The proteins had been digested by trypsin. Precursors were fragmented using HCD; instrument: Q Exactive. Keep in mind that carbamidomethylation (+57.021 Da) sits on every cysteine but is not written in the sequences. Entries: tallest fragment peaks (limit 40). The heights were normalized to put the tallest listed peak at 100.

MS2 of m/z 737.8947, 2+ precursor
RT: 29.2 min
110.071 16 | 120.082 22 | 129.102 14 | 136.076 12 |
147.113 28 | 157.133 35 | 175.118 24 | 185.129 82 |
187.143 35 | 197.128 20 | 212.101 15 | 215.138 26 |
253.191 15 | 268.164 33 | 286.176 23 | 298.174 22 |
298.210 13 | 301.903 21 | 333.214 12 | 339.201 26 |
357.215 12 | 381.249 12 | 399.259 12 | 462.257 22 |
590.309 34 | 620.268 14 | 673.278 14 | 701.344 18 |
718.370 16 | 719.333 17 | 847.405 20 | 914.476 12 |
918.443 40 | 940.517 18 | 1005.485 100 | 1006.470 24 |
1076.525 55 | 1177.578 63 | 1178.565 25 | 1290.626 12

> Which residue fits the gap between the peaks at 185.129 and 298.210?
Gap 113.081: leucine or isoleucine (L/I), residue mass 113.084.

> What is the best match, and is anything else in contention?
LAITASAEQGAESVK (confidence 0.99)

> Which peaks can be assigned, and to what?
y1 at 147.11 | y3 at 333.21 | y4 at 462.26 | y6 at 590.31 | y7 at 718.37 | y8 at 847.41 | y9 at 918.44 | y10 at 1005.49 | y11 at 1076.53 | y12 at 1177.58 | b2 at 185.13 | b3 at 298.21 | b4 at 399.26 | y1-H2O at 129.10 | y7-NH3 at 701.34 | b4-H2O at 381.25 | a2 at 157.13 | internal IT-CO at 187.14 | internal IT-H2O at 197.13 | internal IT at 215.14 | internal AIT-H2O at 268.16 | internal AIT at 286.18 | internal AITA at 357.22